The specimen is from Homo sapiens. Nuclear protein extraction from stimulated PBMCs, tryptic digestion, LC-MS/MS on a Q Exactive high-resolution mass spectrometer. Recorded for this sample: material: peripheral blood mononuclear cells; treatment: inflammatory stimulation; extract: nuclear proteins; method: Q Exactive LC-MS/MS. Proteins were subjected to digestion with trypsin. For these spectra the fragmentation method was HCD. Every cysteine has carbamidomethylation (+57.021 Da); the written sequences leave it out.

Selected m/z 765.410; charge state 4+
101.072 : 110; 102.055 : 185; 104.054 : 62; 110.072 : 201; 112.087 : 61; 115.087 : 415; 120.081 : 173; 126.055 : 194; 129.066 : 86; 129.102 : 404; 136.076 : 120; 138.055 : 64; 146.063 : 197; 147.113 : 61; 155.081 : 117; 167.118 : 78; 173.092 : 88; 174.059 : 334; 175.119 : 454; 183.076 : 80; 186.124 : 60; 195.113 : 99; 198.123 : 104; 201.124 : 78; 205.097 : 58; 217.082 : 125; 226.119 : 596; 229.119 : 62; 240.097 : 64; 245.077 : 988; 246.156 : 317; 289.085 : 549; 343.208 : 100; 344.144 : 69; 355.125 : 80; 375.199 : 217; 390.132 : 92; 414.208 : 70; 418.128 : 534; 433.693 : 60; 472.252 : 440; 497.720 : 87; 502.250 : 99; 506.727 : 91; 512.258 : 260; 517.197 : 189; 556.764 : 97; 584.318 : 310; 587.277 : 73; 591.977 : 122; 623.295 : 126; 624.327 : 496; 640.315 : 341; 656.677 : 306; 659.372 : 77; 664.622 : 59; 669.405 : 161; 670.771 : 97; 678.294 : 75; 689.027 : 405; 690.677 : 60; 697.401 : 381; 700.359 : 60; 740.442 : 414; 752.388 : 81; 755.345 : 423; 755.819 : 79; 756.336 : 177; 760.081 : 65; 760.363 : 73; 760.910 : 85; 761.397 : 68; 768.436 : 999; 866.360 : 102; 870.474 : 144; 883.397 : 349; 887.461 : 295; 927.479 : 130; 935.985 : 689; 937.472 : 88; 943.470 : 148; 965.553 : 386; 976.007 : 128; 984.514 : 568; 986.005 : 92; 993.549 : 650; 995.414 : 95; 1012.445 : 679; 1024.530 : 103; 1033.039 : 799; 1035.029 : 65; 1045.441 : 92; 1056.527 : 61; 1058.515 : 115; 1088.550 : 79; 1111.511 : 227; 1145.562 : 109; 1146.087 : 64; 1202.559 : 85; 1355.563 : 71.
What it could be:
  RGAEGILAPQPPPPQQHQERPGAAAIGSAR with an M+1 precursor, probability 90%
Modified residues: none; Chemical formula: C131H213N45O40; Calculated monoisotopic mass: 3056.6016 Da; Share of listed intensity explained: 45%; Protein: Ataxin-2-like protein (ATXN2L, Q8WWM7); Residues: 71-100
Fragment annotation: b8 = 768.44; y20^2 = 1033.04; y18^2 = 935.99; b10 = 993.55; int. PGA = 226.12; y19^2 = 984.51; y18^3 = 624.33; y1 = 175.12; a8 = 740.44; y20^3 = 689.03; a10 = 965.55; b7 = 697.40; y2 = 246.16; b6 = 584.32; y19^3 = 656.68; y17^2 = 887.46; H immonium = 110.07; E immonium = 102.06; a7 = 669.41; y10 = 870.47; y18-17^2 = 927.48; y19-17^2 = 976.01; y17^3 = 591.98; Q immonium = 101.07; y20-17^2 = 1024.53; y21-17^2 = 1088.55; b4 = 414.21; R-17 immonium = 112.09